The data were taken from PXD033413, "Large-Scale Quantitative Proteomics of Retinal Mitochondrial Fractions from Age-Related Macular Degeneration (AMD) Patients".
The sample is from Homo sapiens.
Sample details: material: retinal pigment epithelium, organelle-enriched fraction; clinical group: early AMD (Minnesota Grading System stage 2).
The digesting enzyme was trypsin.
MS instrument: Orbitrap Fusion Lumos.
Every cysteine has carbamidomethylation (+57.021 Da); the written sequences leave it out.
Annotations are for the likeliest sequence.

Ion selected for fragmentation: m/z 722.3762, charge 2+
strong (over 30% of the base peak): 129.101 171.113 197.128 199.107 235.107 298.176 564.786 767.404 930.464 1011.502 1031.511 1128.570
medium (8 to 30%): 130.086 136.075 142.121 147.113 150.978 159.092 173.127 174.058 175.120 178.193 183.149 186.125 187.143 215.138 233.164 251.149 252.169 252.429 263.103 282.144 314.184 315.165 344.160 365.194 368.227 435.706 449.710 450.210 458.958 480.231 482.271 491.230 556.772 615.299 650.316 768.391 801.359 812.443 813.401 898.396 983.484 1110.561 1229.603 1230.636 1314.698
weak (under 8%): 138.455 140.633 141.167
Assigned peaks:
368.23 → y3+ +HLV
482.27 → y4+ +N
767.40 → y7+ +GDL
930.46 → y8+ +Y
1031.51 → y9+ +T
1128.57 → y10+ +P
564.79 → y10++
1229.60 → y11+ +T
215.14 → b2+ +LT
1110.56 → y10-H2O+
197.13 → b2-H2O+
298.18 → b3-H2O+
187.14 → a2+
171.11 → int(TP-CO)
199.11 → int(TP)
251.15 → int(HL)
365.19 → int(LNH)
136.08 → immonium Y
Proposed peptide: LTTPTYGDLNHLV, probability 99%
Modifications: none | Chemical formula: C65H102N16O21 | Calculated mass: 1442.7405 Da | Precursor error: -1.9 ppm | Share of listed intensity explained: 53% | Bonds covered: 7 of 12 | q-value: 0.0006 | Cleavage: one end was not made by the enzyme | Order taken from the database: L1-T2, G7-L9, H11-V13